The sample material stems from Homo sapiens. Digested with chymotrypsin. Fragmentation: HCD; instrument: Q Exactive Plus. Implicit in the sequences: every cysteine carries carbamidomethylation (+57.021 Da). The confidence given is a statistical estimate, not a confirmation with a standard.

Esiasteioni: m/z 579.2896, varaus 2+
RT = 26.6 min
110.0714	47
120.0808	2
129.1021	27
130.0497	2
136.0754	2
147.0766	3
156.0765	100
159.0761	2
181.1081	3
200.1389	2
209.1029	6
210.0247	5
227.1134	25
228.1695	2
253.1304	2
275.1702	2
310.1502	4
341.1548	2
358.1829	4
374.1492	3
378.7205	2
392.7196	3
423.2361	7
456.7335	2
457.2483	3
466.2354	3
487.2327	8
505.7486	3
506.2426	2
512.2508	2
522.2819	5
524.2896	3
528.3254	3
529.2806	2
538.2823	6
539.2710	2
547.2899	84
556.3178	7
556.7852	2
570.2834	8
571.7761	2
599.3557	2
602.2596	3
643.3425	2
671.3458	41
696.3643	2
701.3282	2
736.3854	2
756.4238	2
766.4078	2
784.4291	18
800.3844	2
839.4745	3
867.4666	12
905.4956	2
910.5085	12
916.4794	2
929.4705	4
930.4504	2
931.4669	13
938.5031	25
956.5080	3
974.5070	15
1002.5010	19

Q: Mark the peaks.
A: immonium H = 110.07, y1 = 156.08, y2-H2O = 209.10, y2 = 227.11, y3-CH4SO = 310.15, b3-NH3 = 341.15, b3 = 358.18, y3 = 374.15, b7^2 = 392.72, y4-CH4SO = 423.24, b4 = 457.25, b8^2 = 466.24, y4 = 487.23, a5 = 528.33, prec-CH4SO^2 = 547.29, b5 = 556.32, prec-H2O^2 = 570.28, y5 = 602.26, b6 = 671.35, y6 = 701.33, b7 = 784.43, b8-CH4SO = 867.47, b8 = 931.47, b9-CH4SO = 938.50, a9 = 974.51, b9 = 1002.50

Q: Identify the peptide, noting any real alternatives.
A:
1. SNRVVDLM[+15.9949]AH | 99%

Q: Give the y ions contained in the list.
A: y1, y2, y3, y4, y5 and y6.

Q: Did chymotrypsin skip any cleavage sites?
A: n = 1; after L7.